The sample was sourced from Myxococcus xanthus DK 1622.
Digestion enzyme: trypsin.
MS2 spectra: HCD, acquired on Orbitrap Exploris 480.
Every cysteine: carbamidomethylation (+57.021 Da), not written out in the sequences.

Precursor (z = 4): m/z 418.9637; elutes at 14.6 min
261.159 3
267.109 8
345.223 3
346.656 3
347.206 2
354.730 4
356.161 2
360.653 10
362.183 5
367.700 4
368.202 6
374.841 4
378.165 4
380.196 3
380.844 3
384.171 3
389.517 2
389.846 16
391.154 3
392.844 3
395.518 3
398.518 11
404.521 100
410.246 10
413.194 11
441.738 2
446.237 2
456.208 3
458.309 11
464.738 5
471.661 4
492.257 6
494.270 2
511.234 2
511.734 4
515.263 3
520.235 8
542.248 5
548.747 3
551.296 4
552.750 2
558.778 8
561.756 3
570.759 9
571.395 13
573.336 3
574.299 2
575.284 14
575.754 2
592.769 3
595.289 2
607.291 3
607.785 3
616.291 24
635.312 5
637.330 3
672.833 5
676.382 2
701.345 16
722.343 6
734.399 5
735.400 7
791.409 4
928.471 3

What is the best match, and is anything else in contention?
* TVAGIDSTHDEMLRK: secure, 99%

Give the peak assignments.
464.74 y7 2+; 515.26 y8 2+; 558.78 y9 2+; 607.29 y10-H2O 2+; 616.29 y10 2+; 672.83 y11 2+; 676.38 y5; 701.35 y12 2+; 791.41 y6; 928.47 y7

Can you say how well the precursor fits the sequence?
The mass error is +0.4 ppm, as the calculated m/z is 418.9635.